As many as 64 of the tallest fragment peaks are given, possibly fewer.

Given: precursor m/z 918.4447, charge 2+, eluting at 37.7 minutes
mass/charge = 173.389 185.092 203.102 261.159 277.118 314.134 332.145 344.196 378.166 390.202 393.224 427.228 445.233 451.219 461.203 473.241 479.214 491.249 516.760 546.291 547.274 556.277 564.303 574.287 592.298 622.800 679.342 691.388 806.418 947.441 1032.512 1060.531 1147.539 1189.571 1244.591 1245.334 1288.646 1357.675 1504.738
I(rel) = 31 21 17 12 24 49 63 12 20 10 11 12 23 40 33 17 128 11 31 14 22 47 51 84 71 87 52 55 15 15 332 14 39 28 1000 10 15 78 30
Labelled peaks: b2-H2O 185.09; b2 203.10; internal-FL 261.16; internal-EF 277.12; b3-H2O 314.13; b3 332.15; internal-TEF 378.17; internal-EFL 390.20; y3 393.22; a4 451.22; b4-H2O 461.20; internal-FLPD 473.24; b4 479.21; internal-TEFL 491.25; y9^2 516.76; a5 564.30; b5-H2O 574.29; b5 592.30; y11^2 622.80; y12^2 679.34; y6 691.39; y7 806.42; y9 1032.51; y10 1147.54; y11 1244.59; y12 1357.68; y13 1504.74
Sequence: TTEFLPDPEDGQLAFR
Confidence: confident, 99%
Modifications: none
Share of listed intensity explained: 91%
Source protein: TIGR04255 family protein (FEAC_19840, A0A0D8FTJ7)
Location: 178-193
Organism: Ferrimicrobium acidiphilum

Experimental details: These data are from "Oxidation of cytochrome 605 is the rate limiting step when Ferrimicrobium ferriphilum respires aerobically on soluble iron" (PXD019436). Sample from Ferrimicrobium acidiphilum DSM 19497. Experimental condition: run type: fraction series; strain: DSM 19497; material: cells; fraction: basic reverse phase fraction 07. Enzyme: trypsin. The instrument in this experiment was Orbitrap Fusion; ions were fragmented by HCD.